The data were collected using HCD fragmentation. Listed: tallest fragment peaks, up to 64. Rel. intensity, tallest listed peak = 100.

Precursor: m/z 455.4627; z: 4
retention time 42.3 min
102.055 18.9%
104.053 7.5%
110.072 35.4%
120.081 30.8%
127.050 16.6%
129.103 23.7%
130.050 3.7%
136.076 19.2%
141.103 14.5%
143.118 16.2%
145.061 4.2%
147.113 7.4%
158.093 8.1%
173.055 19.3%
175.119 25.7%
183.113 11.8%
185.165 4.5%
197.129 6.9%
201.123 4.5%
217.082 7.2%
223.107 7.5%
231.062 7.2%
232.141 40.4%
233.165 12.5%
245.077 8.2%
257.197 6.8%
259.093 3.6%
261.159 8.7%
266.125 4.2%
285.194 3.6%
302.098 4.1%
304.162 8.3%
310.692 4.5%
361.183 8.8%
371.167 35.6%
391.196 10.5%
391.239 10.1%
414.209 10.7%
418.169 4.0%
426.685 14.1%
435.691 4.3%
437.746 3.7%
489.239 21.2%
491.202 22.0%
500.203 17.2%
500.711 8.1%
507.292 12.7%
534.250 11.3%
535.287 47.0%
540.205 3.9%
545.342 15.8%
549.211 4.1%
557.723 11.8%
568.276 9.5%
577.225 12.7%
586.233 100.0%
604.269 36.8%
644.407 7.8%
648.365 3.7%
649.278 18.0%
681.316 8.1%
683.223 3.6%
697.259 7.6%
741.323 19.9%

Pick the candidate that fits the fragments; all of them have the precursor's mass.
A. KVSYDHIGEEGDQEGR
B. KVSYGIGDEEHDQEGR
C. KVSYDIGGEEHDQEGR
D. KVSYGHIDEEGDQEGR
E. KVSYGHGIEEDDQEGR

Choice B, KVSYGIGDEEHDQEGR.

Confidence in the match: 99%
Assignments:
- immonium E, 102.055
- immonium H, 110.072
- immonium Y, 136.076
- internal GD-CO, 145.061
- y1-NH3+, 158.093
- internal GD, 173.055
- y1+, 175.119
- internal DE-CO, 217.082
- y2+, 232.141
- internal DE, 245.077
- internal EE, 259.093
- internal GDE, 302.098
- y3+, 361.183
- y6++, 371.167
- internal YGIG, 391.196
- y7-H2O++, 426.685
- y7++, 435.691
- y4+, 489.239
- y8-H2O++, 491.202
- y8++, 500.203
- a5+, 507.292
- b5+, 535.287
- y9-NH3++, 549.211
- y9++, 557.723
- y10-H2O++, 577.225
- y10++, 586.233
- y5+, 604.269
- b6+, 648.365
- y6+, 741.323